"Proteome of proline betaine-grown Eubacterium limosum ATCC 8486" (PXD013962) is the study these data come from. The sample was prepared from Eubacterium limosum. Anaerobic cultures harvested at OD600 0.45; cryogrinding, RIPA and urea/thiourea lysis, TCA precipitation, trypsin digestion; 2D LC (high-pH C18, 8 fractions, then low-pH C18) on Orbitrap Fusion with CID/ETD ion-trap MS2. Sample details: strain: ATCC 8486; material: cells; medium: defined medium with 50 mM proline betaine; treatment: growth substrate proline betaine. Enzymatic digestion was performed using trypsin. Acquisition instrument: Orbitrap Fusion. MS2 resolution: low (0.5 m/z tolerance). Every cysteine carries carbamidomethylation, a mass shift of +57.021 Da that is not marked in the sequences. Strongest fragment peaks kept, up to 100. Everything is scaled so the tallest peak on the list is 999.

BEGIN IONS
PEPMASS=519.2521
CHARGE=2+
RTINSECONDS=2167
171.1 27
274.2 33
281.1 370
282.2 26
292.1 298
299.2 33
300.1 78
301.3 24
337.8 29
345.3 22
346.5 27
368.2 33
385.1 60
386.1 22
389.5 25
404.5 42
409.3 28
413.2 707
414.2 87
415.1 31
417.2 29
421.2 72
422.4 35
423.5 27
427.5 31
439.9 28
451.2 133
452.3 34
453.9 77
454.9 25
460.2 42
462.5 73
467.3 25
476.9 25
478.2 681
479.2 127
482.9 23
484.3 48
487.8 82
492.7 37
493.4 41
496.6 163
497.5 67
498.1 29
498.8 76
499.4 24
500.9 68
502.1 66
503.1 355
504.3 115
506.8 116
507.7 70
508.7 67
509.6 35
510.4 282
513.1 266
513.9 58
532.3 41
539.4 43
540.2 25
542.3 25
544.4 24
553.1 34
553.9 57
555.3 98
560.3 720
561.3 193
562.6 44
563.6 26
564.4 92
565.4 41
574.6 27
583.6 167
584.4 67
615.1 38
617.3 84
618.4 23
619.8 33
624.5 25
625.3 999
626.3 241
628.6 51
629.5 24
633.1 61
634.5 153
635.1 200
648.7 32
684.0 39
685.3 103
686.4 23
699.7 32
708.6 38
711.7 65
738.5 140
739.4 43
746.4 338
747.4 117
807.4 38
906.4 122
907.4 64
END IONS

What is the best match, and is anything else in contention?
AVEIFGECL (confidence 0.99)

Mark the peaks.
171.1	b2
274.2	y2-H2O
292.1	y2
300.1	b3
413.2	b4
414.2	b4 13C
421.2	y3
460.2	y4-H2O
478.2	y4
479.2	y4 13C
510.4	precursor-H2O++
542.3	b5-H2O
560.3	b5
561.3	b5 13C
617.3	b6
618.4	b6 13C
625.3	y5
626.3	y5 13C
738.5	y6
739.4	y6 13C
746.4	b7
747.4	b7 13C
906.4	b8
907.4	b8 13C